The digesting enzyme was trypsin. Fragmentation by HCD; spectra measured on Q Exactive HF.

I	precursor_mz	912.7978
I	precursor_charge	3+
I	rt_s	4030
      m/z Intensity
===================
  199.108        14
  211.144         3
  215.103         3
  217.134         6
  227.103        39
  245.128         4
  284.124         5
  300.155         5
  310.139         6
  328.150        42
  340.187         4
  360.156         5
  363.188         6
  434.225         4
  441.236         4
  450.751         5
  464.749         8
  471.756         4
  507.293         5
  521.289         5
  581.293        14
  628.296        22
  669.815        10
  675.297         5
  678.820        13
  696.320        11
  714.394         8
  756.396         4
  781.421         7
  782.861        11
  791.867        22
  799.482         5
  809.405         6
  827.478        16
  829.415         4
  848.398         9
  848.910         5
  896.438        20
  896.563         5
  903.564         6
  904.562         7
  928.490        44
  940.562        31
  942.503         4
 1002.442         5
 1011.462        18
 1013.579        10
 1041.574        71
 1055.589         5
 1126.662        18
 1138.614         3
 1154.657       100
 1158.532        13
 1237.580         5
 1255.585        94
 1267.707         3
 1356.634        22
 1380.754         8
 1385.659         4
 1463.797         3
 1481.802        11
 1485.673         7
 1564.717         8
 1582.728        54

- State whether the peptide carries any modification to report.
  Negative.

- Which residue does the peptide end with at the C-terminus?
  Lysine [K].

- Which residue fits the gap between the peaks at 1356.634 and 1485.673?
  Between the peaks lies a gap of 129.039, matching glutamate (E), for which the residue mass is 129.043.

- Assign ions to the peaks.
  internal TP	199.11
internal LP	211.14
b2	215.10
internal PF-CO	217.13
internal PE	227.10
internal PF	245.13
internal PET-H2O	310.14
internal PET	328.15
internal LPE	340.19
internal PFD	360.16
y3	363.19
y4	434.23
internal LPET	441.24
b8++	464.75
b9++	521.29
y5	581.29
y11++	628.30
y12-H2O++	669.82
internal PFDSLD	675.30
y12++	678.82
y6	696.32
internal PVRDVF	714.39
b7	781.42
y14-H2O++	782.86
y14++	791.87
y7	809.41
y8	896.44
b8	928.49
y9	1011.46
a9	1013.58
b9	1041.57
a10	1126.66
b10	1154.66
y10	1158.53
y11-H2O	1237.58
y11	1255.59
y12	1356.63
b12	1380.75
b13-H2O	1463.80
b13	1481.80
y13	1485.67
y14-H2O	1564.72
y14	1582.73

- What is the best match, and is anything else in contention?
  {"VDPVRDVFILPETPFDSLDFASEK": "almost certain"}